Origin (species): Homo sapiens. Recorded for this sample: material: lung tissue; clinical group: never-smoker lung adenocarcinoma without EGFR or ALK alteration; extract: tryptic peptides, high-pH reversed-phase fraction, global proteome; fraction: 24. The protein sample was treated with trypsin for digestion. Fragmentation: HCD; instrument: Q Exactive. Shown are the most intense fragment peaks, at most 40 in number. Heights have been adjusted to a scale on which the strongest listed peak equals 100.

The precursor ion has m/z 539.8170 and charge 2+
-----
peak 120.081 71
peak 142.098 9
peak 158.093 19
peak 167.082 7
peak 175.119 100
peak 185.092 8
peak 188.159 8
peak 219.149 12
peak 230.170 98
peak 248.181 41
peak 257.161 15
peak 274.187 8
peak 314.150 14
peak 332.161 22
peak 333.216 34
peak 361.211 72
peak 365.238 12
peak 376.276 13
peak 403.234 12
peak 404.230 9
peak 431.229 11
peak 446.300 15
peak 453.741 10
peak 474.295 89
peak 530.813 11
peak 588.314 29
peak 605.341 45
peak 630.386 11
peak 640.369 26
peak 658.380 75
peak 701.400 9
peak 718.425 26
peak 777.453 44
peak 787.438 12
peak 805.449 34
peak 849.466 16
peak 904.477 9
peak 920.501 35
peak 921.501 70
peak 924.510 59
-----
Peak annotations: 175.12 (y1), 274.19 (y2), 605.34 (y5), 718.43 (y6), 361.21 (b1), 474.30 (b2), 658.38 (b4), 805.45 (b5), 158.09 (y1-17), 257.16 (y2-17), 404.23 (y3-17), 588.31 (y5-17), 701.40 (y6-17), 640.37 (b4-18), 787.44 (b5-18), 333.22 (a1), 446.30 (a2), 630.39 (a4), 777.45 (a5), 530.81 (precursor-18^2), 167.08 (int PS-18), 185.09 (int PS), 314.15 (int PSF-18), 332.16 (int PSF), 431.23 (int PSFV), 120.08 (imm(F)), 230.17 (whole tag)
Top candidate: [TMT6plex]-MLPSFVR 99%
Formula: C47[13C]4H84N11[15N]O11S | Precursor mass error: -1.2 ppm | Share of listed intensity explained: 75% | Bonds covered: 5 of 6 | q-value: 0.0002 | Source protein: Hexokinase-1 (HK1, P19367) | Protein positions: 511-517 | Protein's organism: Homo sapiens | Stretches of unproven order: P3-S4